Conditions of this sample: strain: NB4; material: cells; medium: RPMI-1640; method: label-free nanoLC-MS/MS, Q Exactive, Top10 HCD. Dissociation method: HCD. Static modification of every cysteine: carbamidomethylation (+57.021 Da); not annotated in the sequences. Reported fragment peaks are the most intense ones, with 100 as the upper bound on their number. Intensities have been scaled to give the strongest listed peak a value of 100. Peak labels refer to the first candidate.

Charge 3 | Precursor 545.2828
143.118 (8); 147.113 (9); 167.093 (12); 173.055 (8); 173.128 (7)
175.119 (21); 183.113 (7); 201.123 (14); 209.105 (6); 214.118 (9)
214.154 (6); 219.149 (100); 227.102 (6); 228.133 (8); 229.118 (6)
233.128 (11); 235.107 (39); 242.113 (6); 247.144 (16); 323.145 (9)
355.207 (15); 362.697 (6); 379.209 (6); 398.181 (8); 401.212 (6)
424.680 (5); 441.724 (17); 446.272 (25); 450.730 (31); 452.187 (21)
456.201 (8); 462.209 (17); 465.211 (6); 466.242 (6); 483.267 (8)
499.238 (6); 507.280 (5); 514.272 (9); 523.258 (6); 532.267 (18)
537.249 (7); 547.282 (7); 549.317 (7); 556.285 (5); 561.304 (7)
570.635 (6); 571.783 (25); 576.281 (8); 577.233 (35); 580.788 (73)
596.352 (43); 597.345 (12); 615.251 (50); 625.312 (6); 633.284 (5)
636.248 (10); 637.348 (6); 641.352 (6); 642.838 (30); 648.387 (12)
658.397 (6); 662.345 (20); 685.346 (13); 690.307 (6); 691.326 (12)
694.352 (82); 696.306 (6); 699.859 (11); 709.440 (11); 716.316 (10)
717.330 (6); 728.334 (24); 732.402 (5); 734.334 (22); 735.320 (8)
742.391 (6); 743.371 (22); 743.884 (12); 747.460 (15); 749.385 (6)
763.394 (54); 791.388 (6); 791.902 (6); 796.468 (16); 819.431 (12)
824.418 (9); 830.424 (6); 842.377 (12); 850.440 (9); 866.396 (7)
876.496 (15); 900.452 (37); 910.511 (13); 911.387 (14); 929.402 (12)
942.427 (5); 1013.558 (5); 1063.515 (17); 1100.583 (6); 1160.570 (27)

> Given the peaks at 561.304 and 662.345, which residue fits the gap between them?
Measured gap 101.041 versus residue mass 101.048: a match to threonine (T).

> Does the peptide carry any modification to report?
None to report.

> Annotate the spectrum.
173.128 (internal-SL-CO), 175.119 (y1), 183.113 (internal-SL-H2O), 201.123 (internal-SL), 214.118 (internal-VGG), 219.149 (a2), 228.133 (internal-GGL), 247.144 (b2), 398.181 (internal-PYH), 441.724 (y8-H2O++), 446.272 (y4), 450.730 (y8++), 523.258 (y9-H2O++), 532.267 (y9++), 561.304 (y5), 571.783 (y10-H2O++), 580.788 (y10++), 662.345 (y6), 685.346 (y13-H2O++), 694.352 (y13++), 743.884 (y14++), 763.394 (y7), 900.452 (y8), 1063.515 (y9), 1160.570 (y10)

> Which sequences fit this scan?
1. FVGGLPYHTTDASLR (0.99)

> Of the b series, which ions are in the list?
b2.

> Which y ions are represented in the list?
y1, y4, y5, y6, y7, y8, y9, y10, y13 and y14.